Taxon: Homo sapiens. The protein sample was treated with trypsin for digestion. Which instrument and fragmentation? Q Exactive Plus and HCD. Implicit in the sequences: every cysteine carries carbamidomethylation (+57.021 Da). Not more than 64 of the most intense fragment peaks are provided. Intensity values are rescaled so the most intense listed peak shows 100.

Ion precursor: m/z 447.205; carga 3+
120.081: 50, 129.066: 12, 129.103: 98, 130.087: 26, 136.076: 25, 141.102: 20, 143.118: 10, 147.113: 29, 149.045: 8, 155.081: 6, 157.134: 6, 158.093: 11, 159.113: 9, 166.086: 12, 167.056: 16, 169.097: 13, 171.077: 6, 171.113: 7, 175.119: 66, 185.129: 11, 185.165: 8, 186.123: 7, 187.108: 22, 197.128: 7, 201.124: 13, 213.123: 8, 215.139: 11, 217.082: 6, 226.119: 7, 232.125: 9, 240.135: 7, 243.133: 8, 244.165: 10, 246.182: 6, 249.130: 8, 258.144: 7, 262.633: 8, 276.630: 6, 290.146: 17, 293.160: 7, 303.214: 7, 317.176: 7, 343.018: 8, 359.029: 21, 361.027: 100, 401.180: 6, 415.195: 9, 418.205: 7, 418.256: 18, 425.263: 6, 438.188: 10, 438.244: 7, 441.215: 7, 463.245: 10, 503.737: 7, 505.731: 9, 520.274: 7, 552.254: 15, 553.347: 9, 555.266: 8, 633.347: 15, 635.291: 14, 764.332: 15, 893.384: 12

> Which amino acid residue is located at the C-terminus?
Arginine [R].

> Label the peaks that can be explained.
175.119 -> y1, 303.214 -> y2, 463.245 -> y3, 232.125 -> y3^2, 635.291 -> y5, 764.332 -> y6, 893.384 -> y7, 503.737 -> y8^2, 158.093 -> y1-NH3, 438.188 -> y7-H2O^2, 171.077 -> b2-CH4SO

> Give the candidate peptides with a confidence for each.
M(+15.99)SVIEEGDCKR 99%